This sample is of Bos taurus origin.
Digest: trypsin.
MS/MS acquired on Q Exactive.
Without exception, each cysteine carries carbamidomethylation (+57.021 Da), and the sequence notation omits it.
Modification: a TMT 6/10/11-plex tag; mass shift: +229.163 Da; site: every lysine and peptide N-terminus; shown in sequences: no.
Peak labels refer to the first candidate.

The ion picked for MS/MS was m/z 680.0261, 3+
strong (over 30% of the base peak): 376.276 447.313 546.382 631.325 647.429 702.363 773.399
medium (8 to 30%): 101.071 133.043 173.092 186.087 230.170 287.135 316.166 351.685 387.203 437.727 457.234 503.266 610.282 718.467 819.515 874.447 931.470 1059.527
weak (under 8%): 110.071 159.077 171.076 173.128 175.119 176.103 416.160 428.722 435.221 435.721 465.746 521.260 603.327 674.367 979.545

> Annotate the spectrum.
101.071 Q immonium
133.043 C(cam) immonium
159.077 int. SA
173.092 int. AT
186.087 int. GQ
230.170 intact tag
287.135 int. SAQ
376.276 y1
447.313 y2
503.266 b3
546.382 y3
603.327 a4
631.325 b4
647.429 y4
674.367 a5
702.363 b5
718.467 y5
773.399 b6
819.515 y6
874.447 b7
931.470 b8
979.545 y7
1059.527 b9

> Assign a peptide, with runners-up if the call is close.
  DSAQAATGQCTATVAK (prob. 99%)

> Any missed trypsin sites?
Zero missed sites.

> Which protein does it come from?
Kininogen-2 (KNG2, P01045), residues 97 to 112.

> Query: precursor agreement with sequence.
The deviation from the calculated m/z of 680.0262 is -0.1 ppm.

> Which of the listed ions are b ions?
b3, b4, b5, b6, b7, b8 and b9.